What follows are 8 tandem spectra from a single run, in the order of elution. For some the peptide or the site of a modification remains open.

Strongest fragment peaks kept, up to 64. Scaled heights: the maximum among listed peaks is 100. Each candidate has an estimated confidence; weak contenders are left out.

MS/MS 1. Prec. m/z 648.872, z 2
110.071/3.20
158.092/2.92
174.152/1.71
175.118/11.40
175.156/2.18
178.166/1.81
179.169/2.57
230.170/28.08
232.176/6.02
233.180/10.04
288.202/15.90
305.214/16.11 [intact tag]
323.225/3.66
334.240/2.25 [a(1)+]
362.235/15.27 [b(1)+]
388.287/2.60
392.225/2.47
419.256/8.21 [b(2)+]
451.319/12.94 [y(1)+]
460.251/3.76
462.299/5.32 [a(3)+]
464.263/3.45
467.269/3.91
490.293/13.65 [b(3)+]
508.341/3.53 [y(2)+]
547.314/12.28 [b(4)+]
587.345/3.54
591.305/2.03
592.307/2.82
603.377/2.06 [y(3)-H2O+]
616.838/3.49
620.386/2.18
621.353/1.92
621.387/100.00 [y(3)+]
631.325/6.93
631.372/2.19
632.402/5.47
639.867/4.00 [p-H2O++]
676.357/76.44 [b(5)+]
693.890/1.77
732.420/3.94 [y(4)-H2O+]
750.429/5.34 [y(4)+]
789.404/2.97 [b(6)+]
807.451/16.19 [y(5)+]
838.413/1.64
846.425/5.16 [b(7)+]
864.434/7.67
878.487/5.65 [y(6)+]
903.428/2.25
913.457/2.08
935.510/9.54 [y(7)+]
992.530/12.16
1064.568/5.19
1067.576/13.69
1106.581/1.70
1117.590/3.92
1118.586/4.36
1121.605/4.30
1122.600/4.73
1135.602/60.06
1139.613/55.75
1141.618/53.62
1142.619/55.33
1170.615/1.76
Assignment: (tmtpro)-GGAGEP(ox)GK(tmtpro) (fairly confident)
Modifications: a TMTpro tag on the N-terminus, oxidation on P6 and a TMTpro tag on K8

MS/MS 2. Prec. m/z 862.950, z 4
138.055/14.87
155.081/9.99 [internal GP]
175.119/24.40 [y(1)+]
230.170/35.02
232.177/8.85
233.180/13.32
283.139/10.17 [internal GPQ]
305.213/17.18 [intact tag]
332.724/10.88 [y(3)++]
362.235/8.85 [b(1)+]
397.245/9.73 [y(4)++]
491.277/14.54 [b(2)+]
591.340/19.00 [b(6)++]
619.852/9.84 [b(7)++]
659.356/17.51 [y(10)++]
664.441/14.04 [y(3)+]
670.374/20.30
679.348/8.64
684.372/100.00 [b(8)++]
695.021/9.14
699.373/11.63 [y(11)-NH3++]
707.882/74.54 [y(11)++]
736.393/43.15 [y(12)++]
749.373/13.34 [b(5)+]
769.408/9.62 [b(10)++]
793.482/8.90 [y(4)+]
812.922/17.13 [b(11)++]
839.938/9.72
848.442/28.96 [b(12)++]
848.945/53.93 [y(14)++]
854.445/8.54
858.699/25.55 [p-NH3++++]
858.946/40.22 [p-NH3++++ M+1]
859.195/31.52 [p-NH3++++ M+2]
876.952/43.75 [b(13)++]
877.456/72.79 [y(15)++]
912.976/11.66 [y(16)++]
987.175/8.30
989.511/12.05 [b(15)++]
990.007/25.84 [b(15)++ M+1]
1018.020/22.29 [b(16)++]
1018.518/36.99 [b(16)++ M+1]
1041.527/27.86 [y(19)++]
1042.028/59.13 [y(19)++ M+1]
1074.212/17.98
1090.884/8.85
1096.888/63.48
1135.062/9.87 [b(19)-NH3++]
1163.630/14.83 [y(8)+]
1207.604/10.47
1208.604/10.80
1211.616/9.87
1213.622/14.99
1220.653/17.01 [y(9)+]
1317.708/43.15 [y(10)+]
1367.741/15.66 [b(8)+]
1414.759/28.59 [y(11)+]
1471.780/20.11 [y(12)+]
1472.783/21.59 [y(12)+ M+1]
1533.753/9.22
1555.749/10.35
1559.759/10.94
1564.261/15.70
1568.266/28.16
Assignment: (tmtpro)-GESGNK(tmtpro)GEP(ox)GSAGPQGPPGPSGEEGK(tmtpro)R (leaning)

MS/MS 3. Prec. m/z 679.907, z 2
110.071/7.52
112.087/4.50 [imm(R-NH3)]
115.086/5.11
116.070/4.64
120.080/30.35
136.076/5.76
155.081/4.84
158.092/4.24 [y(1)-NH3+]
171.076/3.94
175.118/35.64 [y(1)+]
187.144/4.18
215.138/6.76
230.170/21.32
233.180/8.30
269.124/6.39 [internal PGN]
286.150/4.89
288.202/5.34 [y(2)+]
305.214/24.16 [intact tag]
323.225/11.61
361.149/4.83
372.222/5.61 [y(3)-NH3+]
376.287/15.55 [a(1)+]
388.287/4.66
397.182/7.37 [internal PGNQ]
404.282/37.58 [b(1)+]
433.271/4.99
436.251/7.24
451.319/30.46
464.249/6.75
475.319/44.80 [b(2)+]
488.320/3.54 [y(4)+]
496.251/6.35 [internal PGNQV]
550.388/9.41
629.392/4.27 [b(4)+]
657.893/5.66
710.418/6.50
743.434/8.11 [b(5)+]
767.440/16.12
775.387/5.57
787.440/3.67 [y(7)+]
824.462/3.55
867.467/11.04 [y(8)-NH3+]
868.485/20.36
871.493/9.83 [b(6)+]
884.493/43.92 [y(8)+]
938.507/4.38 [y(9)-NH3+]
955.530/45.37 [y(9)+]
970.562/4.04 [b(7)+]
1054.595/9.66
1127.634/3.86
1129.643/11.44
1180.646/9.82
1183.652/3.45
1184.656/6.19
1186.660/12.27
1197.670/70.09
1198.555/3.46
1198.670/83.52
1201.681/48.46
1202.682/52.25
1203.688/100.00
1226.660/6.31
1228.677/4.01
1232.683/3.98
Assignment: (tmtpro)-VAPGNQVTLR (confident)
Modifications: a TMTpro tag on the N-terminus
Source protein: Procollagen C-endopeptidase enhancer 1 (PCOLCE, Q15113)

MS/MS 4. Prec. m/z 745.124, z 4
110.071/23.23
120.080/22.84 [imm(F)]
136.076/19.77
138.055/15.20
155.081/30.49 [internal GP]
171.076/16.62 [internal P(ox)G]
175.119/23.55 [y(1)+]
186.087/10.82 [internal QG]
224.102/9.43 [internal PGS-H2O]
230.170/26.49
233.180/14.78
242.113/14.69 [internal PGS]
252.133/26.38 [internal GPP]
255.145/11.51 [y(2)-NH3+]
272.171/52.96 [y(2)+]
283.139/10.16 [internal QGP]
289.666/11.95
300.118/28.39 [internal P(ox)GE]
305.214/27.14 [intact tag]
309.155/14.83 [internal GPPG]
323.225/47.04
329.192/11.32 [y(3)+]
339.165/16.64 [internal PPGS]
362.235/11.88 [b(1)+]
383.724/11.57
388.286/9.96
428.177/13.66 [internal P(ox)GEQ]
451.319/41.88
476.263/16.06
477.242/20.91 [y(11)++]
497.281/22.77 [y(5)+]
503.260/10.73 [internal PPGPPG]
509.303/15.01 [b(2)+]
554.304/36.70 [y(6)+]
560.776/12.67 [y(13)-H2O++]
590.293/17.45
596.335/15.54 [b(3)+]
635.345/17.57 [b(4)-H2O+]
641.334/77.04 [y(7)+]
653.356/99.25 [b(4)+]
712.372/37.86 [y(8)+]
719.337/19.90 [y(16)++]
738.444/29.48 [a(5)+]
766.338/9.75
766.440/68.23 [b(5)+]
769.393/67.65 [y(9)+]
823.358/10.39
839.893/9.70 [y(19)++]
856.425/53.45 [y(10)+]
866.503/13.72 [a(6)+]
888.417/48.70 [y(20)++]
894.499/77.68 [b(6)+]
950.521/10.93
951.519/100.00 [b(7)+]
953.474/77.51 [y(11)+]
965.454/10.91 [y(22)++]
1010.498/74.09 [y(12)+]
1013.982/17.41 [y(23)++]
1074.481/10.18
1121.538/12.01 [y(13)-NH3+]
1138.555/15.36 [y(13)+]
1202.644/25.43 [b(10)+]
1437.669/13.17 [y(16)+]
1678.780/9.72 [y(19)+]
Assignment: (tmtpro)-GFSGLQGPPGPPGSP(ox)GEQGPSGASGPAGPR (leaning)

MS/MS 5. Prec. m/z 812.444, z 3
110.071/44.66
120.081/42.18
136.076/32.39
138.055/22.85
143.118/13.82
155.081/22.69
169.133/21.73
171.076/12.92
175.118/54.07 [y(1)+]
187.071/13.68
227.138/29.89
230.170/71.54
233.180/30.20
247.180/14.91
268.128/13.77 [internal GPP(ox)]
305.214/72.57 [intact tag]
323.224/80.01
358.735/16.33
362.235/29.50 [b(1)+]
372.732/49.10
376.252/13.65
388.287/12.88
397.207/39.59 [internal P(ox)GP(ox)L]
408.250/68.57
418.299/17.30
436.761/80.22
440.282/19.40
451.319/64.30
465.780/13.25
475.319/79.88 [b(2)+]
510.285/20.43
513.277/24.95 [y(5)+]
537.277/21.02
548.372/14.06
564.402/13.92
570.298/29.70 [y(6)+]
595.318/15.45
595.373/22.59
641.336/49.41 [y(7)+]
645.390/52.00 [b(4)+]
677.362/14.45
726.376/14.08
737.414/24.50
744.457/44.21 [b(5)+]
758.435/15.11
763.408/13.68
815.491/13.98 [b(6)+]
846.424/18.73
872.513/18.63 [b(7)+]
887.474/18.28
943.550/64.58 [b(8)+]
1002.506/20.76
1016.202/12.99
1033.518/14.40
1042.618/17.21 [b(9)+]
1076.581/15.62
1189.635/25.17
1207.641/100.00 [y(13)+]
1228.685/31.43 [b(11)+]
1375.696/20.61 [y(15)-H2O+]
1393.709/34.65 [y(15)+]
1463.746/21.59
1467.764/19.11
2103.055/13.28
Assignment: (tmtpro)-GLP(ox)GVAGAVGEP(ox)GP(ox)LGIAGPP(ox)GAR (leaning)

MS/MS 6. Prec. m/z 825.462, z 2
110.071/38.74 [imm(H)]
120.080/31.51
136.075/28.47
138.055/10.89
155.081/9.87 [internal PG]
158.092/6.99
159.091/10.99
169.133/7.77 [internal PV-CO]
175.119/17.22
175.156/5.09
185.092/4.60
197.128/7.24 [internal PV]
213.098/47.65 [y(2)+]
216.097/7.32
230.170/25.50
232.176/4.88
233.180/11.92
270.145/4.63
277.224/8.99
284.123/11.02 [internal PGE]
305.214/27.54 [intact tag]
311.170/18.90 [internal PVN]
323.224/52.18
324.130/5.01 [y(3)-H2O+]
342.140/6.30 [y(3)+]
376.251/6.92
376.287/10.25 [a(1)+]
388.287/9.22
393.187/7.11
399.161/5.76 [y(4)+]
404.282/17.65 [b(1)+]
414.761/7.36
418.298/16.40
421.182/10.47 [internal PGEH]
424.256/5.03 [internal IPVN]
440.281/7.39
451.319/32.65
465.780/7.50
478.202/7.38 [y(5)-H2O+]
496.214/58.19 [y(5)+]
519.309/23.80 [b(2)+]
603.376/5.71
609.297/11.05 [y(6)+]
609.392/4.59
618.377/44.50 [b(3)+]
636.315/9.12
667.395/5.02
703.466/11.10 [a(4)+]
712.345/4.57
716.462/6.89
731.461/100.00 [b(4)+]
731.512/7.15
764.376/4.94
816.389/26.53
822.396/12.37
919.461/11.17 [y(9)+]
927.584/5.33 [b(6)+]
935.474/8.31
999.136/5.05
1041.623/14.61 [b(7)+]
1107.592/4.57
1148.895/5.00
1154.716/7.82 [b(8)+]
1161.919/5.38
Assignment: (tmtpro)-VDVIPVNLPGEHG (confident)
Modifications: a TMTpro tag on the N-terminus
Source protein: Fibronectin (FN1, P02751)

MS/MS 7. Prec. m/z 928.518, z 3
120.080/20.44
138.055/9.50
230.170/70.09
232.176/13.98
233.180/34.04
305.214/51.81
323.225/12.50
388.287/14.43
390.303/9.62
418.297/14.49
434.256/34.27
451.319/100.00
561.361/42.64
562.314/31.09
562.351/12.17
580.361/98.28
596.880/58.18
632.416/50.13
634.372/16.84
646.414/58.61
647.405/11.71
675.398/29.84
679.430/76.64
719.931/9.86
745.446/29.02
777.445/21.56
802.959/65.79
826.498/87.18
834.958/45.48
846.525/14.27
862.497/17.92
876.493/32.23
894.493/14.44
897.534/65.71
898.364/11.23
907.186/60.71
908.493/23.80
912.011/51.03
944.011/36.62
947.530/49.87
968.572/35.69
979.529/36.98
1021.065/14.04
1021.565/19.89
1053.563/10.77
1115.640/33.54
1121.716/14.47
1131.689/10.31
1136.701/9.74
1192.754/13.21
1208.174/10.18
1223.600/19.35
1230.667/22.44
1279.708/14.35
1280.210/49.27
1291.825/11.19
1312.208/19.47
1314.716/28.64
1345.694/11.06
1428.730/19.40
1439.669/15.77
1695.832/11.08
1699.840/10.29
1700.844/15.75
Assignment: no peptide assigned

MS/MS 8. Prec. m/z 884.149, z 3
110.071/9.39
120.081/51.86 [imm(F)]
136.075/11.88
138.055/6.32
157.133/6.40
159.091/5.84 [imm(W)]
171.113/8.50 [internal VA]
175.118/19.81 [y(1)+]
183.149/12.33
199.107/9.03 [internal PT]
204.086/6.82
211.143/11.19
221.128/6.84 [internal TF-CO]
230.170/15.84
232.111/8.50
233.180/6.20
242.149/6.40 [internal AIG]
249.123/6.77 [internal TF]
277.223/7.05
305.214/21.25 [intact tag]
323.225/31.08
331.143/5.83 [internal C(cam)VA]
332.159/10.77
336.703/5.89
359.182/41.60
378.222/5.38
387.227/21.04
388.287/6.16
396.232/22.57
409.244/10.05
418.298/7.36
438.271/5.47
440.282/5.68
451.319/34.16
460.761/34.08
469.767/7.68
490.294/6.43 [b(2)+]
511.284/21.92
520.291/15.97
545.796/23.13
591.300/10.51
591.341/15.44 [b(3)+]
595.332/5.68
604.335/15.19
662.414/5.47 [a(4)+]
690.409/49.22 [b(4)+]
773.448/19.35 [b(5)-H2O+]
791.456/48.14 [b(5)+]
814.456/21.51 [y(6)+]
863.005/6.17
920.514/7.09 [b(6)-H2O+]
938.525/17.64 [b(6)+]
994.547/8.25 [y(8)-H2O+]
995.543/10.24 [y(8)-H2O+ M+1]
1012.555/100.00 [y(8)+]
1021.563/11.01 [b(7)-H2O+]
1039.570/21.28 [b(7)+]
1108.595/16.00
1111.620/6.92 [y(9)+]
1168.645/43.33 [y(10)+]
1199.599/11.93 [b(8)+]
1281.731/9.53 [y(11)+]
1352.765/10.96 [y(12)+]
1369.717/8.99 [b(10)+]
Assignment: (tmtpro)-GQTVTFTC(cam)VAIGVPTP(ox)IINWR (tentative); (tmtpro)-GQTVTFTC(cam)VAIGVPTPIINW(ox)R (doubtful)
Same sequence; the site is what is uncertain.

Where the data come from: This one is from Homo sapiens. Digestion was done with trypsin. Acquired on Orbitrap Exploris 480 with HCD.